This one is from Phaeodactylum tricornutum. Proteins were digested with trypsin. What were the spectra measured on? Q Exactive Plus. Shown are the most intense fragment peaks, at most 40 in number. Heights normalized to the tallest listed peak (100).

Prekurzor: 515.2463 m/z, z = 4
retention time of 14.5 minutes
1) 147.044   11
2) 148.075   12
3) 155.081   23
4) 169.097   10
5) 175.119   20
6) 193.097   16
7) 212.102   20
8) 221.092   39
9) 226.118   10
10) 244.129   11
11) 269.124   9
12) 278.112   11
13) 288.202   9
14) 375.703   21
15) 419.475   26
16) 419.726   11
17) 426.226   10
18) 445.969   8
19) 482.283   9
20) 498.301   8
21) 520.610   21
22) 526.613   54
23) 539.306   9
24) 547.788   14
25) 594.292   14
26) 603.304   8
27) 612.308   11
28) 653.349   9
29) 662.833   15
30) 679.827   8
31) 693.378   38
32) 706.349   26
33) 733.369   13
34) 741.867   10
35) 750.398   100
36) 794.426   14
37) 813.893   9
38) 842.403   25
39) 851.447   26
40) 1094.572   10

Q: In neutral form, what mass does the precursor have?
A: Result 2056.956 Da; calc: (m/z − 1.00728) × 4.

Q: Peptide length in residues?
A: 20 amino acid residues.

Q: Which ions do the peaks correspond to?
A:
mz,ion
155.081,internal GP
175.119,y1
193.097,a2
212.102,internal PN
221.092,b2
244.129,internal DK
269.124,internal PNG
278.112,b3
288.202,y2
375.703,y6²⁺
426.226,y7²⁺
445.969,y17⁴⁺
482.283,y3
539.306,y4
547.788,y9²⁺
594.292,y17³⁺
603.304,y10-H2O²⁺
612.308,y10²⁺
653.349,y5
662.833,y11²⁺
706.349,y12²⁺
733.369,y6-NH3
741.867,y13²⁺
750.398,y6
813.893,y15²⁺
842.403,y16²⁺
851.447,y7
1094.572,y9

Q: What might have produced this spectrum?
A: YGGPGGSASTEDKTPNGH[+57.0215]LR [highly likely, 90%]